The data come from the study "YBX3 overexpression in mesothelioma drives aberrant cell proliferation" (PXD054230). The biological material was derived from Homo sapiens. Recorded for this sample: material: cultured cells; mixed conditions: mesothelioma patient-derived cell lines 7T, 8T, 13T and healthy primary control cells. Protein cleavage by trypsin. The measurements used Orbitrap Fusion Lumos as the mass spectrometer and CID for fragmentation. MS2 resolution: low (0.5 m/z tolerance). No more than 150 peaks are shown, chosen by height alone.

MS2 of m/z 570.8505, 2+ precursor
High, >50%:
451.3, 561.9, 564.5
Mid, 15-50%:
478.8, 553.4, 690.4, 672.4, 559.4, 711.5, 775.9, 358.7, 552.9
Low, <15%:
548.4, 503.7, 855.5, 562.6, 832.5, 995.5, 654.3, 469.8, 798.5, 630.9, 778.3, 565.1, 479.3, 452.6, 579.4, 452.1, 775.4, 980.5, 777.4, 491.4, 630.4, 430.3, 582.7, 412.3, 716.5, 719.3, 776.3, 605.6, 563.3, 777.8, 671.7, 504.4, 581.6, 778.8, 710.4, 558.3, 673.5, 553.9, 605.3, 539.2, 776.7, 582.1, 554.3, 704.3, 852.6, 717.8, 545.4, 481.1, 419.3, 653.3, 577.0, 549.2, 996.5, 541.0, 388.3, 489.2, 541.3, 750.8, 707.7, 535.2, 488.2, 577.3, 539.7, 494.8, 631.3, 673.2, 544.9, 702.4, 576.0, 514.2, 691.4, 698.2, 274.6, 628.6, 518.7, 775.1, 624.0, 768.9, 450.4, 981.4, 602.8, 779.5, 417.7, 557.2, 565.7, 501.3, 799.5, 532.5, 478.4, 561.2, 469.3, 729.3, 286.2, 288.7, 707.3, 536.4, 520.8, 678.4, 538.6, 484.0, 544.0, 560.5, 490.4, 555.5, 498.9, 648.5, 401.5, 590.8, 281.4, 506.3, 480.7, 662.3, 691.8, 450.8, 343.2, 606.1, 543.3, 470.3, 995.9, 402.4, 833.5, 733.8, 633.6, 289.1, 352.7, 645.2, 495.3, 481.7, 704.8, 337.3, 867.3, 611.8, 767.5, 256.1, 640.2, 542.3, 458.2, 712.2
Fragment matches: [(451.3, "y1 +K[TMTpro]"), (564.5, "y2 +L"), (711.5, "y3 +F"), (798.5, "y4 +S"), (855.5, "y5 +G"), (478.8, "y6^2 +T"), (286.2, "b3 +IAT"), (343.2, "b4 +G"), (430.3, "b5 +S"), (577.3, "b6 +F"), (690.4, "b7 +L"), (469.8, "y6-H2O^2"), (412.3, "b5-H2O"), (559.4, "b6-H2O"), (672.4, "b7-H2O"), (561.9, "precursor-H2O^2"), (560.5, "b6-H2O iso1"), (673.2, "b7-H2O iso1"), (691.4, "b7 iso1"), (799.5, "y4 iso1")]
Best match: IATGSFLK[TMTpro]
Estimated confidence: secure
Chemical formula: C47[13C]7H90N10[15N]2O14; Calculated monoisotopic mass: 1139.6875 Da; Bonds covered: 6 of 7; Protein: Bifunctional phosphoribosylaminoimidazole carboxylase/phosphoribosylaminoimidazole succinocarboxamide synthetase (PAICS, P22234); Position in protein: 103-110; Taxon: Homo sapiens